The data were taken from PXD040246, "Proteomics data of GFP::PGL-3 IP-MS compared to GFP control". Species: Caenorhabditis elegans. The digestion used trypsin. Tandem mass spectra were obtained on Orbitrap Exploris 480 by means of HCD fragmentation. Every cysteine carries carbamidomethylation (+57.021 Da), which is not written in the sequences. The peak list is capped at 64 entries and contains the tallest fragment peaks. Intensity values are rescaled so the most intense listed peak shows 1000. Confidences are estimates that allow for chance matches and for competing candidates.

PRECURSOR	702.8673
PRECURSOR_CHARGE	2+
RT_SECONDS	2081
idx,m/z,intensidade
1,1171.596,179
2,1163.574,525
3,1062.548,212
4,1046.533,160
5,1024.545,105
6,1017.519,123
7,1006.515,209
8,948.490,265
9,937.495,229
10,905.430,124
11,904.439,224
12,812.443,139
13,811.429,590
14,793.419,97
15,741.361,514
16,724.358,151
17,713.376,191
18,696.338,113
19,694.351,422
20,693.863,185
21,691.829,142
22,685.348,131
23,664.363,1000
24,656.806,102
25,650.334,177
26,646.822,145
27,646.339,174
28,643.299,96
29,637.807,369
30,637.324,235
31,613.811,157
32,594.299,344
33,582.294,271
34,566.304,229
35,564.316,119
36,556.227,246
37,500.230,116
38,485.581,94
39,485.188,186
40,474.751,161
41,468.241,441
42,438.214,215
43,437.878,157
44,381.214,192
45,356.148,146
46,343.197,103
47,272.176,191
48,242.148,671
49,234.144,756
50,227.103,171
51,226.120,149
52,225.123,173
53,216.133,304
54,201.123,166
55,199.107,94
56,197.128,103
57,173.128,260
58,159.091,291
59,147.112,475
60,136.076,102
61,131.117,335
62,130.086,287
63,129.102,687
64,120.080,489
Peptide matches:
  LQTNHFPVSFSK | 0.99
Elemental formula: C65H97N17O18
Cleavages seen: 9 of 11
Observed mass: 1403.720 Da
Order taken from the database: L1-Q2, P7-V8
Matched peaks: 120.080 immonium F, 129.102 y1-18, 130.086 y1-17, 147.112 y1, 197.128 internal PV, 216.133 y2-18, 225.123 b2-17, 234.144 y2, 242.148 b2, 343.197 b3, 381.214 y3, 468.241 y4, 474.751 y8^2, 566.304 a5, 582.294 y10^2, 594.299 b5, 637.324 y11-18^2, 637.807 y11-17^2, 664.363 y6, 693.863 precursor-18^2, 694.351 precursor-17^2, 741.361 b6, 793.419 y7-18, 811.429 y7, 937.495 b8, 948.490 y8, 1006.515 b9-18, 1062.548 y9, 1163.574 y10, 1171.596 b10